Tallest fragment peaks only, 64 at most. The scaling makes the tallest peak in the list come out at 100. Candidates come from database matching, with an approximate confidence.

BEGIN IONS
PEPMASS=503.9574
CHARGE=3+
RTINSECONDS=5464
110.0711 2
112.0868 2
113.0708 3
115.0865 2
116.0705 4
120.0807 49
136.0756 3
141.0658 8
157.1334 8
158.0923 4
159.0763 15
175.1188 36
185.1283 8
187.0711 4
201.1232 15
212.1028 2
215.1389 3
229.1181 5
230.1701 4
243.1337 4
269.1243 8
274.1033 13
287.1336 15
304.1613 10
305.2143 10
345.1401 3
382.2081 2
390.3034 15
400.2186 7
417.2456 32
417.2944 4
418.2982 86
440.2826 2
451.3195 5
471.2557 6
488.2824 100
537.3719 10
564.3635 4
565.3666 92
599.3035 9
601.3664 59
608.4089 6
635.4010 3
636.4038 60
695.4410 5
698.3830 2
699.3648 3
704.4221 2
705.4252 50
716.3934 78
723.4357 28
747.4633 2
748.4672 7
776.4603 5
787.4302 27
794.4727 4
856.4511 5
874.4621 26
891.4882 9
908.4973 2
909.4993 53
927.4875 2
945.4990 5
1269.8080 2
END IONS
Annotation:
175.1188,y1
304.1613,y2
417.2456,y3
488.2824,y4
601.3664,y5
716.3934,y6
787.4302,y7
874.4621,y8
945.4990,y9
418.2982,b1
565.3666,b2
636.4038,b3
723.4357,b4
794.4727,b5
909.4993,b6
158.0923,y1-NH3
287.1336,y2-NH3
400.2186,y3-NH3
471.2557,y4-NH3
698.3830,y6-H2O
699.3648,y6-NH3
856.4511,y8-H2O
927.4875,y9-H2O
705.4252,b4-H2O
776.4603,b5-H2O
891.4882,b6-H2O
390.3034,a1
537.3719,a2
608.4089,a3
695.4410,a4
141.0658,int AS-H2O
157.1334,int IA-CO
159.0763,int AS
185.1283,int IA
187.0711,int AD
201.1232,int DI-CO
215.1389,int LE-CO
229.1181,int DI
243.1337,int LE
274.1033,int SAD
345.1401,int ASAD
112.0868,R-NH3 immonium
120.0807,F immonium
305.2143,intact tag
Shortlist: {"[+304.2071]-LFASADIALER": "very high, 99%"}
PTMs: a TMTpro tag on the N-terminus
Chemical formula: C62[13C]7H113N15[15N]2O20
Bonds covered: 10 of 10
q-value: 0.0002
Measured neutral mass: 1508.850 Da

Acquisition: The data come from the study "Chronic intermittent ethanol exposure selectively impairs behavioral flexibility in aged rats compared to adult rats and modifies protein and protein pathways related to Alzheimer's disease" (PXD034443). Species sampled: Rattus norvegicus. The enzyme used for digestion was trypsin. Instrument for these spectra: Q Exactive HF.